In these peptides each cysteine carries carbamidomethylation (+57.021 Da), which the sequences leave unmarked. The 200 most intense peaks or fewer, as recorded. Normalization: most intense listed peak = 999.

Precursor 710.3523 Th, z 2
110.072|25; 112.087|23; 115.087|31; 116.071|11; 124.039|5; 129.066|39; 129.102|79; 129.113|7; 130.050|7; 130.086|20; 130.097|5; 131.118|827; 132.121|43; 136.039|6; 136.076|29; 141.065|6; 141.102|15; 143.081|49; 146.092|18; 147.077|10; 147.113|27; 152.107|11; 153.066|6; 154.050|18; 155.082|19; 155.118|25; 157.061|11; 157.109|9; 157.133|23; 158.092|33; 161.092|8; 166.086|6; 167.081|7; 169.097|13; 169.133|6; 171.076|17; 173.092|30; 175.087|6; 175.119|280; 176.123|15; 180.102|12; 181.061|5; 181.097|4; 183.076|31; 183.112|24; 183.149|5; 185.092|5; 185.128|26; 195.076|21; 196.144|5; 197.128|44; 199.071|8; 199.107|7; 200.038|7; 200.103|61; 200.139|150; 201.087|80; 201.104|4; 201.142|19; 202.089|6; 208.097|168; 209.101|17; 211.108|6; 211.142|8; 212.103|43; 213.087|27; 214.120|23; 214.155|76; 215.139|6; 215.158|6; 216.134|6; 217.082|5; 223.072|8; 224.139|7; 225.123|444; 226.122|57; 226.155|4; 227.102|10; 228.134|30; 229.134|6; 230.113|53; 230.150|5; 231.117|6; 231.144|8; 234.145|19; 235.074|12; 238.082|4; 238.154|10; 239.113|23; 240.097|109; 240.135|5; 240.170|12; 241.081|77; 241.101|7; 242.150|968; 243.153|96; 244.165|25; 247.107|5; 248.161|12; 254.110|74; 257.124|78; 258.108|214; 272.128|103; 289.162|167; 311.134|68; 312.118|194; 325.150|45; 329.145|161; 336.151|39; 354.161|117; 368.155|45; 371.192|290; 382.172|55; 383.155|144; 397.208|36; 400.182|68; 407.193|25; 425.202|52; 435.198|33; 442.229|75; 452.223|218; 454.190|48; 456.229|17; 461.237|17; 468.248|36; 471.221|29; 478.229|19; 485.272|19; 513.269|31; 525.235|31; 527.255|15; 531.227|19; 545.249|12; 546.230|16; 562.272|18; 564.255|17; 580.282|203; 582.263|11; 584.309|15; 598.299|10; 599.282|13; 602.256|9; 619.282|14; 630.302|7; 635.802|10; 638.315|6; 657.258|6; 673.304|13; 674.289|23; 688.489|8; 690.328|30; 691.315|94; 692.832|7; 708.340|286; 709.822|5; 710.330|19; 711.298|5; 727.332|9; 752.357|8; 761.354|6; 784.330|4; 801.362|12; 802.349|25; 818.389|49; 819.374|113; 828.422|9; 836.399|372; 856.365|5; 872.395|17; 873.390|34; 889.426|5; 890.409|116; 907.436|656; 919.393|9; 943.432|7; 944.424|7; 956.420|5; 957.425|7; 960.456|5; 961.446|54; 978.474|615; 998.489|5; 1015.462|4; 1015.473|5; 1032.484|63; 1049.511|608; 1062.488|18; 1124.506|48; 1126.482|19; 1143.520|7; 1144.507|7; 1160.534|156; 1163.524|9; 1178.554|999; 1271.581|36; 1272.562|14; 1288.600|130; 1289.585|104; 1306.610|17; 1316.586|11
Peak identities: y_1 at 175.119, y_2 at 289.162, y_3 at 452.223, y_4 at 580.282, y_5 at 708.340, y_6 at 836.399, y_7 at 907.436, y_8 at 978.474, y_9 at 1049.511, y_10 at 1178.554, y_11 at 1306.610, b_2 at 242.150, b_3 at 371.192, b_4 at 442.229, b_5 at 513.269, y_1-H2O at 157.109, y_1-NH3 at 158.092, y_3-NH3 at 435.198, y_4-H2O at 562.272, y_5-NH3 at 691.315, y_6-NH3 at 819.374, y_7-NH3 at 890.409, y_8-NH3 at 961.446, y_9-NH3 at 1032.484, y_10-H2O at 1160.534, y_11-H2O at 1288.600, y_11-NH3 at 1289.585, b_2-H2O at 224.139, b_2-NH3 at 225.123, b_3-NH3 at 354.161, b_4-NH3 at 425.202, a_2 at 214.155, a_5 at 485.272, internal AA-CO at 115.087, internal AA at 143.081, internal EA-CO at 173.092, internal EA-H2O at 183.076, internal AQ at 200.103, internal EA at 201.087, internal AAA at 214.120, internal QE-CO at 230.113, internal QE-H2O at 240.097, internal QQ at 257.124, internal QE at 258.108, internal QEA-H2O at 311.134, internal QEA at 329.145, internal QEAA at 400.182, imm(R-NH3) at 112.087, imm(R) at 129.113, imm(Y) at 136.076, y_1 M+1 at 176.123, internal AQ M+1 at 201.104, internal EA M+1 at 202.089, a_2 M+1 at 215.158, internal QE-CO M+1 at 231.117, b_2 M+1 at 243.153
Proposed peptide: LQEAAAQQQYNR (99%)
Theoretical neutral mass: 1418.6902 Da | Precursor error: -0.1 ppm | Intensity explained: 69% | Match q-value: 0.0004 | Protein: Spectrin alpha chain isoform X1 (LOC118262349, A0A9R0DVP7) | Protein's organism: Spodoptera frugiperda | Order not fixed by the main ion series: none

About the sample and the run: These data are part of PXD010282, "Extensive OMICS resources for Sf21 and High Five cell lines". The study covers Spodoptera frugiperda and Trichoplusia ni. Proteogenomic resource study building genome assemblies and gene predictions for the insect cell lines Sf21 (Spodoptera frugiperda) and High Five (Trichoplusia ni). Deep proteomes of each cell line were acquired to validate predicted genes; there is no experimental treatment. The sample: strain: Sf21; material: cells; extract: tryptic peptides, high pH reversed-phase prefractionated; method: MaxQuant Andromeda peak list, HCD FTMS. The peptides result from digestion with trypsin. Charge deconvolution was applied to those fragments whose charge was readable.